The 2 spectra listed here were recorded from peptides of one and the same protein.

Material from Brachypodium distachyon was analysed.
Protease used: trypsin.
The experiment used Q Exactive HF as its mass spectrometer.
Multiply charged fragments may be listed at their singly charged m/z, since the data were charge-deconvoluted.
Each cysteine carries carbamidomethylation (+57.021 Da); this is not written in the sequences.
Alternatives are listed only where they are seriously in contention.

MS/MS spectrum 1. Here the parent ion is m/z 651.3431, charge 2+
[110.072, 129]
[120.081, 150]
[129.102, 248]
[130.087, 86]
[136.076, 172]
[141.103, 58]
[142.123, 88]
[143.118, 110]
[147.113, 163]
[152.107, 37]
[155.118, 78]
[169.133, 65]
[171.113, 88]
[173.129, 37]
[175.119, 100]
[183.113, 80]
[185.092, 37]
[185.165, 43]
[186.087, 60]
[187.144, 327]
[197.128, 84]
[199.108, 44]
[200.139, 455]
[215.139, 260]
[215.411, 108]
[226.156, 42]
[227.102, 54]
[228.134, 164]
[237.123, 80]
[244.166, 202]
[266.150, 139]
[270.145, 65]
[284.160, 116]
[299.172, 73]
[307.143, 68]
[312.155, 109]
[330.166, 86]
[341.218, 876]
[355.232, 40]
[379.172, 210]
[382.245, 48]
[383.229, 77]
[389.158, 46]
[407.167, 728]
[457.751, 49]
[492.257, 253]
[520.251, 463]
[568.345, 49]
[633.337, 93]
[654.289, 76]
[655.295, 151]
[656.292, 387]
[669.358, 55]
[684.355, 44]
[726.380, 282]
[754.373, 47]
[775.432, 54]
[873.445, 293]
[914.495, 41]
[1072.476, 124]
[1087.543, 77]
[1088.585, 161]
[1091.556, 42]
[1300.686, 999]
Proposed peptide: LTS(fo)VFGGAAEPPK
Chance of being right: 90%
Also possible: none
Fragment assignments: 147.113: y1 +K; 244.166: y2 +P; 341.218: y3 +P; 669.358: y7; 726.380: y8 +G; 873.445: y9 +F; 1087.543: y11 +S(fo)V; 215.139: b2 +LT; 330.166: b3 +S(fo); 129.102: y1-H2O; 130.087: y1-NH3; 226.156: y2-H2O; 197.128: b2-H2O; 312.155: b3-H2O; 187.144: a2; 186.087: internal-GGA; 120.081: imm(F)

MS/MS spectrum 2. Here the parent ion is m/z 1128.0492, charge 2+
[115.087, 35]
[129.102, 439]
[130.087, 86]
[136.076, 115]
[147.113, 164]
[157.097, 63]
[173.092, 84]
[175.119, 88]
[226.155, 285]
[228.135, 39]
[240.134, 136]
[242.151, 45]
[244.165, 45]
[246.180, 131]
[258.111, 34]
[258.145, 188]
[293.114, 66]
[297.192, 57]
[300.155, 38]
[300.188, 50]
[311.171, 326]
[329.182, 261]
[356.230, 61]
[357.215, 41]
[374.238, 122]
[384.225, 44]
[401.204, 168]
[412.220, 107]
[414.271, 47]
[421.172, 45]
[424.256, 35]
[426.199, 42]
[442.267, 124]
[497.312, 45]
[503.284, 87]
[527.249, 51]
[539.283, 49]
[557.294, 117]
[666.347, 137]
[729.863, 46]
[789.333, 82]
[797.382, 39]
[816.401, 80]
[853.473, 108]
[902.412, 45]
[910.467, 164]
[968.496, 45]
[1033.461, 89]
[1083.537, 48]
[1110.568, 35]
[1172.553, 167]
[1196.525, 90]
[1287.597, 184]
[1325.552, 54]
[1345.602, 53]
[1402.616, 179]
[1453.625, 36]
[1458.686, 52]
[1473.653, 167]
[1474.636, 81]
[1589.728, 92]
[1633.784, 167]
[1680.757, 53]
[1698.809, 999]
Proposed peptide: GVTALDPKAN(deam)DFDLMYEQVK
Chance of being right: 99%
Also possible: none
Fragment assignments: 147.113: y1 +K; 246.180: y2 +V; 374.238: y3 +Q; 503.284: y4 +E; 666.347: y5 +Y; 797.382: y6 +M; 910.467: y7 +L; 1172.553: y9 +FD; 1287.597: y10 +D; 1402.616: y11 +N(deam); 1473.653: y12 +A; 1698.809: y14 +PK; 157.097: b2 +GV; 258.145: b3 +T; 329.182: b4 +A; 442.267: b5 +L; 557.294: b6 +D; 853.473: b9 +PKA; 968.496: b10 +N(deam); 1083.537: b11 +D; 1345.602: b13 +FD; 1458.686: b14 +L; 729.863: b14++; 1589.728: b15 +M; 130.087: y1-NH3; 356.230: y3-H2O; 357.215: y3-NH3; 240.134: b3-H2O; 311.171: b4-H2O; 424.256: b5-H2O; 539.283: b6-H2O; 129.102: a2; 414.271: a5; 173.092: internal-TA; 226.155: internal-PK; 228.135: internal-QV; 293.114: internal-YE; 297.192: internal-PKA; 300.155: internal-ALD; 401.204: internal-TALD; 412.220: internal-DPKA; 421.172: internal-YEQ; 527.249: internal-PKAN(deam)D; 136.076: imm(Y)

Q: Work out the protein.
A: Phosphoribulokinase (LOC100837995, I1ICV8).

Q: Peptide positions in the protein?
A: LTSVFGGAAEPPK (78-90), GVTALDPKANDFDLMYEQVK (124-143).

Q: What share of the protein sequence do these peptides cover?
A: 33 of its 404 residues (8%).